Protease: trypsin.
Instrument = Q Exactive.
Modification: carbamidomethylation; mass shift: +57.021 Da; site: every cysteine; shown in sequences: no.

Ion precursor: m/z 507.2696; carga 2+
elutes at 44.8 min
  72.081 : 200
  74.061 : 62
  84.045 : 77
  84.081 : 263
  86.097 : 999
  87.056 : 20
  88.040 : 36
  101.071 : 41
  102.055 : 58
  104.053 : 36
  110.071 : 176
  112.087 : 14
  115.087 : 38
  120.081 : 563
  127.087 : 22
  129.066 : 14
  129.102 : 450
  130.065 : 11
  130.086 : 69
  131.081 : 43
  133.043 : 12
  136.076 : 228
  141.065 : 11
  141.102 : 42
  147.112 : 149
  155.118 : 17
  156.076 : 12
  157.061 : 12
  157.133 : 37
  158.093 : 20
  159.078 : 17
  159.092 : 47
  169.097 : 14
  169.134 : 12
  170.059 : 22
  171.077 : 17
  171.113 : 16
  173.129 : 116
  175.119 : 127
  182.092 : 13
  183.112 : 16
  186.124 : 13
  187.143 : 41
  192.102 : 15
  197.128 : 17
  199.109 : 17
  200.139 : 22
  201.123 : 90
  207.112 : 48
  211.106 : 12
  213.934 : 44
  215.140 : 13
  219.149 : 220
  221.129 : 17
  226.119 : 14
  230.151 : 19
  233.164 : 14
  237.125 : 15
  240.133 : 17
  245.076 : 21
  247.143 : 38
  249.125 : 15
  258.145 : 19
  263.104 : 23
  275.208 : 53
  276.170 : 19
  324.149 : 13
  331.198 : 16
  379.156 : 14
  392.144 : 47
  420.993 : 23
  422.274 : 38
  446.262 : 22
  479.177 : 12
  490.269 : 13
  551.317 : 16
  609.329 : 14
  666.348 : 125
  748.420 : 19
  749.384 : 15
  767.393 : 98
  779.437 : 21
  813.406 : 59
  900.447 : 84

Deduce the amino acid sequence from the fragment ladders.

From precursor m/z 507.2696 and charge 2+, the neutral mass comes to 1012.525 Da.

y series | from C-terminus | start H2O + H+ (19.018):
y1 147.112: +128.094 = K
y2 275.208: +128.096 = K
y3 422.274: +147.066 = F
y4 551.317: +129.043 = E
y5 666.348: +115.031 = D
y6 813.406: +147.058 = F
y7 900.447: +87.041 = S
MH+ minus the last y ion: 113.08 = L/I

We match the spectrum to LSFDEFKK, calculated mass 1012.523 Da. Caveat: nothing in these steps tells L from I.

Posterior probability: 99%
Marked peaks: 84.05 immonium E-H2O, 84.08 immonium K-NH3, 86.10 immonium L/I, 88.04 immonium D, 102.06 immonium E, 120.08 immonium F, 129.10 y1-H2O, 130.09 y1-NH3, 147.11 y1, 173.13 a2, 183.11 b2-H2O, 201.12 b2, 245.08 internal DE, 263.10 internal FD, 275.21 y2, 276.17 internal FK, 392.14 internal FDE, 422.27 y3, 479.18 internal SFDE, 551.32 y4, 666.35 y5, 813.41 y6, 900.45 y7